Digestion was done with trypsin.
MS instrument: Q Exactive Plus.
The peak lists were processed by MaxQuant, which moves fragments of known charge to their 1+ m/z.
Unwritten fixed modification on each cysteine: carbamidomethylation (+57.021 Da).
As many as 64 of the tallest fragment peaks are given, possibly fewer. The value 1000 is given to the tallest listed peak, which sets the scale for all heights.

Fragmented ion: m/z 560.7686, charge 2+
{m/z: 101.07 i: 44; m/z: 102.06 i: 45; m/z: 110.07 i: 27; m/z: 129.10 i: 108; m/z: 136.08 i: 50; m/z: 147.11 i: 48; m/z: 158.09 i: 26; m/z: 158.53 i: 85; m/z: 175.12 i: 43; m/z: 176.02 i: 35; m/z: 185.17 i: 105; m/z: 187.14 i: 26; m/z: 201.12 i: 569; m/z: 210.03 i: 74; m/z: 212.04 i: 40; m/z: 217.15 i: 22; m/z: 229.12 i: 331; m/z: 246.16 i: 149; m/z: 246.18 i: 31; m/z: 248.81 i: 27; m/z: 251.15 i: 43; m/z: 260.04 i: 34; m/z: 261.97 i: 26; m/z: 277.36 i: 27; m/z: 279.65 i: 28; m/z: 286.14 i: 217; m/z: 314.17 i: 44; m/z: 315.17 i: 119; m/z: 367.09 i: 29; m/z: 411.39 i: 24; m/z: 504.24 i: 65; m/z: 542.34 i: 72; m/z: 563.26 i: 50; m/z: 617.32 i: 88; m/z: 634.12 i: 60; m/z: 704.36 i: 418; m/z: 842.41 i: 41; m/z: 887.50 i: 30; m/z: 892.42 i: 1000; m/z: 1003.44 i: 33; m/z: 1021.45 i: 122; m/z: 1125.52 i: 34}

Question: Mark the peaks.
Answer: 175.12 [y1 +R]; 246.16 [y2 +A]; 504.24 [y4 +EE]; 617.32 [y5 +L]; 704.36 [y6 +S]; 892.42 [y8 +GM]; 1021.45 [y9 +E]; 229.12 [b2 +VE]; 286.14 [b3 +G]; 158.09 [y1-NH3]; 1003.44 [y9-H2O]; 201.12 [a2]; 102.06 [immonium E]

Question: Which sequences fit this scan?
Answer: VEGMSLEEAR - 99%

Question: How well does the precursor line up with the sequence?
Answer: We calculate m/z 560.7688, so the error is -0.3 ppm.